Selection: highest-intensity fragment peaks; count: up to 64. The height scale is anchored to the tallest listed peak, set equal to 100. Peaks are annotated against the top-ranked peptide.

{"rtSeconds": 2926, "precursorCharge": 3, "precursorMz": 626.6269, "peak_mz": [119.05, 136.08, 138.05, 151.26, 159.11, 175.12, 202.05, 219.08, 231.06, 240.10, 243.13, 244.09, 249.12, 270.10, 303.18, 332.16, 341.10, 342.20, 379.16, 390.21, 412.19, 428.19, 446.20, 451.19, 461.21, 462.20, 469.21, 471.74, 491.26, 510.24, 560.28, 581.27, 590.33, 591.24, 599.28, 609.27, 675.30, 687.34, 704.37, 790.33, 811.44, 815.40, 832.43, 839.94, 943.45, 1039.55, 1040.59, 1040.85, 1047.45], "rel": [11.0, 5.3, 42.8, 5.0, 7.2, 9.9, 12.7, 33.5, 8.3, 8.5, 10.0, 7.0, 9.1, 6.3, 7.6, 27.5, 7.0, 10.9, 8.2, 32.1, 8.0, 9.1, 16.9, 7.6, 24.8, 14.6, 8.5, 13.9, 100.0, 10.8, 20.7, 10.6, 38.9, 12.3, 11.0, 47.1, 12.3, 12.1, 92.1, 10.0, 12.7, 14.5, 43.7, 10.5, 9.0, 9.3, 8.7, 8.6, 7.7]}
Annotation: 175.12 = y1 | 219.08 = b2 | 231.06 = internal DD | 243.13 = internal LE | 244.09 = internal DQ | 303.18 = y2 | 332.16 = b3 | 342.20 = internal LEV | 390.21 = y3 | 461.21 = b4 | 471.74 = y8-18^2+ | 491.26 = y4 | 560.28 = b5 | 590.33 = y5 | 675.30 = b6 | 687.34 = y6-17 | 704.37 = y6 | 790.33 = b7 | 815.40 = y7-17 | 832.43 = y7 | 943.45 = y8-17
Top hit: AM(ox)LEVDDQQQNVTSQR
Posterior probability: 0.99
Modified residues: oxidation on M2
Calculated monoisotopic mass: 1876.8585 Da
Mass error: +0.2 ppm
Explained intensity: 62%
Cleavages seen: 13 of 15

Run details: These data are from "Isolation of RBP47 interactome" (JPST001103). In terms of species, the sample is from Arabidopsis thaliana. Sample conditions: material: leaf; extract: anti-GFP immunoprecipitate, on-bead tryptic digest. The digest was prepared with trypsin. For these measurements the instrument was LTQ Orbitrap.